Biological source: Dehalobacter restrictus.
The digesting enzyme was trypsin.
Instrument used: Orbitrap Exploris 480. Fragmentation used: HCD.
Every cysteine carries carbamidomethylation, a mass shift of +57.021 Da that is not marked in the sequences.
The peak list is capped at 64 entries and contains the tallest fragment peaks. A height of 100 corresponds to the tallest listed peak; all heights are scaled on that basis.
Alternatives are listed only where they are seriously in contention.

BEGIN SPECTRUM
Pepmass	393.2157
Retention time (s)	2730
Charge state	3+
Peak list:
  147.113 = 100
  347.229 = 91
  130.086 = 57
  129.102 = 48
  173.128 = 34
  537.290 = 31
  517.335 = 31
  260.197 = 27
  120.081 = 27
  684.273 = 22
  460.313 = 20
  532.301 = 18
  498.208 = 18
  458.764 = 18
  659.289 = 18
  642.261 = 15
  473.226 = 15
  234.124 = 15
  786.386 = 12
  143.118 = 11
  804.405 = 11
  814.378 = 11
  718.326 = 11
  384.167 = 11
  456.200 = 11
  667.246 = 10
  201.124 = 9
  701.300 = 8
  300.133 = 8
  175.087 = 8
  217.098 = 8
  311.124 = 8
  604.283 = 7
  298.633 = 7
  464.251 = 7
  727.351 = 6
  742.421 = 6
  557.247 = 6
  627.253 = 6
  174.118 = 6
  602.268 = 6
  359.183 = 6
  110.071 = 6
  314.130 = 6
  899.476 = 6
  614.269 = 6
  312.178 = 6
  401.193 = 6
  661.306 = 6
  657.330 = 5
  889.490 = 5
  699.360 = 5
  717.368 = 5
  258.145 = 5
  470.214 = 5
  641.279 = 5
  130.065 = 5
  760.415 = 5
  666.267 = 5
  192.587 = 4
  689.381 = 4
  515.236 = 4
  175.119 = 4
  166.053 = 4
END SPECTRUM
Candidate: NFRNEGISIK (confident)
Error: +0.1 ppm | Intensity explained: 61% | Cleavages seen: 8 of 9 | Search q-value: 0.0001 | Protein: Lysine--tRNA ligase (lysS, A0A857DGK2) | Residues: 245-254
Labelled peaks: y1 at 147.113, y3 at 347.229, y1-NH3 at 130.086, y1-H2O at 129.102, internal IS-CO at 173.128, y5 at 517.335, y2 at 260.197, Imm-F at 120.081, y4 at 460.313, y9++ at 532.301, y8++ at 458.764, a2 at 234.124, b7-NH3 at 814.378, b6 at 718.326, internal IS at 201.124, b6-NH3 at 701.300, y3++ at 174.118, b3-NH3 at 401.193, b5 at 661.306, internal GIS at 258.145, y7 at 760.415, b4-NH3 at 515.236